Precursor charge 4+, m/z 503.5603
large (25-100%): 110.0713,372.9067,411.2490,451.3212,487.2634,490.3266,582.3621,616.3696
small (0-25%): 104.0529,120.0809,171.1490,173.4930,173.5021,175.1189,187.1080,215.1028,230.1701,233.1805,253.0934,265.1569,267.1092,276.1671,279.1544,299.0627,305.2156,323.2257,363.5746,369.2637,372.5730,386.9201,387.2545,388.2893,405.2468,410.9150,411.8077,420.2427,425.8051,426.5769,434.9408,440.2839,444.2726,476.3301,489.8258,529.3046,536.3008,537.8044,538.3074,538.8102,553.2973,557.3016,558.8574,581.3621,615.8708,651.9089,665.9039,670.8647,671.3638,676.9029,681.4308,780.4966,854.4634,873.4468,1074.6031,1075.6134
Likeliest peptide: [+304.2071]-K[+304.2071]IEHDVVMK[+304.2071]
Confidence: confident
Mods: a TMTpro tag on the N-terminus, a TMTpro tag on K1 and a TMTpro tag on K9; Elemental formula: C72[13C]21H158N16[15N]6O23S; Theoretical neutral mass: 2010.2118 Da; Precursor error: +0.2 ppm; Explained intensity: 61%; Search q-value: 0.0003; Taxon: Mus musculus; Stretches of unproven order: none
Annotated peaks: 104.05 imm(M), 110.07 imm(H), 187.11 internal DV-CO, 215.10 internal DV, 253.09 internal HD, 267.11 internal EH, 305.22 whole tag, 369.26 b1(2+), 372.91 b4(3+), 411.25 b5(3+), 425.81 b2(2+), 444.27 b6(3+), 451.32 y1, 490.33 b3(2+), 558.86 b4(2+), 582.36 y2, 616.37 b5(2+), 665.90 b6(2+), 681.43 y3, 780.50 y4

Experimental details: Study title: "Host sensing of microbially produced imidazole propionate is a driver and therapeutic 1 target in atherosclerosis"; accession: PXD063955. This one is from Mus musculus. The proteins underwent trypsin digestion. How were the spectra acquired? On Orbitrap Fusion, using HCD.